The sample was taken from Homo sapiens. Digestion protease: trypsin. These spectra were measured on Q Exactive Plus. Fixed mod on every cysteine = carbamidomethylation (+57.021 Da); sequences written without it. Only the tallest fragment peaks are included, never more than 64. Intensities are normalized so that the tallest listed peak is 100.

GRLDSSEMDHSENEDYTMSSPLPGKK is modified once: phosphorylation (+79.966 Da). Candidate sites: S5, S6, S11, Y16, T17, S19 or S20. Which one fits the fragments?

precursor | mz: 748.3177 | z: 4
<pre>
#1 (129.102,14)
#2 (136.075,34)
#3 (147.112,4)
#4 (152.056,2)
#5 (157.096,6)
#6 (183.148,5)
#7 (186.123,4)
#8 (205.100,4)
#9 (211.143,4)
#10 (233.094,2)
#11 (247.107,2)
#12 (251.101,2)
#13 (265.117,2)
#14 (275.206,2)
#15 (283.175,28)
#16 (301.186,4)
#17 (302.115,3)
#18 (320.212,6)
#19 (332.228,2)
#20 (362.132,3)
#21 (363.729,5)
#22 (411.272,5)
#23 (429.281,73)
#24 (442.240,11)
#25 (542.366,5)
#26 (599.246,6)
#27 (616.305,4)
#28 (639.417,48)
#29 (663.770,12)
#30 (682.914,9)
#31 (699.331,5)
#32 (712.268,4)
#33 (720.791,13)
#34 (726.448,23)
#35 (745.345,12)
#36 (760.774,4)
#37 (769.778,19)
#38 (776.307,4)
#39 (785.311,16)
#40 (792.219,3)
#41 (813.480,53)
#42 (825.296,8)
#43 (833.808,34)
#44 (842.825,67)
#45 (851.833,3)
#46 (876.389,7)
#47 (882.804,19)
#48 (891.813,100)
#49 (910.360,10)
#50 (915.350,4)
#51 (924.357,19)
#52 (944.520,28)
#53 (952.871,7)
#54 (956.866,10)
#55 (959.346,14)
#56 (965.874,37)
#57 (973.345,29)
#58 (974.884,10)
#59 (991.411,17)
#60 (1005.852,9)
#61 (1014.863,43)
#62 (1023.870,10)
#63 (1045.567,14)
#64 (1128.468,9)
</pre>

Take b7 at 745.345, b9 at 991.411 and b10 at 1128.468: this evidence fits S11 and not S6. The observation of b13++ at 769.778 and b15++ at 891.813 is consistent with S11 and inconsistent with Y16. Ion evidence (b7 at 745.345, b9 at 991.411 and b10 at 1128.468) fits S11, not S5. The site of modification is S11; the peptide is GRLDSSEMDHS[Phospho]ENEDYTMSSPLPGKK.

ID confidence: 0.99
Peaks accounted for: 147.112 y1, 275.206 y2, 332.228 y3, 429.281 y4, 542.366 y5, 639.417 y6, 320.212 y6++, 726.448 y7, 363.729 y7++, 813.480 y8, 944.520 y9, 1045.567 y10, 442.240 b4, 616.305 b6, 745.345 b7, 876.389 b8, 991.411 b9, 1128.468 b10, 769.778 b13++, 891.813 b15++, 973.345 b16++, 1023.870 b17++, 682.914 b17+++, 129.102 y1-H2O, 411.272 y4-H2O, 599.246 b11-H3PO4++, 663.770 b12-H3PO4++, 720.791 b13-H3PO4++, 760.774 b13-H2O++, 785.311 b14-H3PO4++, 825.296 b14-H2O++, 842.825 b15-H3PO4++, 882.804 b15-H2O++, 924.357 b16-H3PO4++, 974.884 b17-H3PO4++, 1014.863 b17-H2O++, 183.148 internal PL-CO, 186.123 internal GK, 205.100 internal TM-CO, 211.143 internal PL, 233.094 internal TM, 247.107 internal YT-H2O, 265.117 internal YT, 283.175 internal PGK, 136.075 Y immonium